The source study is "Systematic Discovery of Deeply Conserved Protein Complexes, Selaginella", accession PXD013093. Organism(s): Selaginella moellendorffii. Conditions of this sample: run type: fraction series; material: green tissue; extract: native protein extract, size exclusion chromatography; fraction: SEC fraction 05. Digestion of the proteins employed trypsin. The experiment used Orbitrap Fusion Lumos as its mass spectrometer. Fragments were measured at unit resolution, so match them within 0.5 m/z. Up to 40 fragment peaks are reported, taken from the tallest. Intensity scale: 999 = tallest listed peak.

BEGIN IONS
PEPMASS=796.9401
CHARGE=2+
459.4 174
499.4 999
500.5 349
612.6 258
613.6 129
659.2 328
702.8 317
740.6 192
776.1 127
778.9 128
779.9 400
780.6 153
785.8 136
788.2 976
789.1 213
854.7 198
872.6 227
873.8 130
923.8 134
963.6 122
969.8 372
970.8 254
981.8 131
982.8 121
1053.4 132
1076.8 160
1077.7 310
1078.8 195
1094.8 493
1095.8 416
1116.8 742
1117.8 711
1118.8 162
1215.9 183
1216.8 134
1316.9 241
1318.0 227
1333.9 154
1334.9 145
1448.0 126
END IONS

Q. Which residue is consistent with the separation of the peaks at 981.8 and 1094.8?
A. That is a gap of 113.0, so it matches leucine or isoleucine (L/I) (residue mass 113.1).

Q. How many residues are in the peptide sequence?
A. 14 residues in total.

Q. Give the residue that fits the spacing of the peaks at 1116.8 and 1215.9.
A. Gap 99.1: valine (V), residue mass 99.1.

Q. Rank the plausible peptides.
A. IYTVFDNQLPAALK
Match probability: 99%

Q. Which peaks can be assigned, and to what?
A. {"b4-H2O": 459.4, "y5": 499.4, "y5 isotope": 500.5, "y6": 612.6, "y6 isotope": 613.6, "y12^2+": 659.2, "y7 or y13^2+": 740.6, "precursor-H2O^2+": 788.2, "y8": 854.7, "b8-H2O": 963.6, "y9": 969.8, "y9 isotope": 970.8, "b8": 981.8, "b9-H2O": 1076.8, "b9-NH3": 1077.7, "b9-NH3 isotope": 1078.8, "b9": 1094.8, "b9 isotope": 1095.8, "y10": 1116.8, "y11": 1215.9, "y11 isotope": 1216.8, "y12": 1316.9, "y12 isotope": 1318.0, "b12": 1333.9, "b12 isotope": 1334.9}

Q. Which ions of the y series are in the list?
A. y5, y6, y8, y9, y10, y11 and y12.

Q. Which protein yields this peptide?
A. Uncharacterized protein DL1A-1 (DL1A-1, D8SVZ5), residues 362 to 375.

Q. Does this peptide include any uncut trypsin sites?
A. Zero.

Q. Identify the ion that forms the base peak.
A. m/z 499.4 represents y5, namely the last 5 residues (PAALK), charge 1+.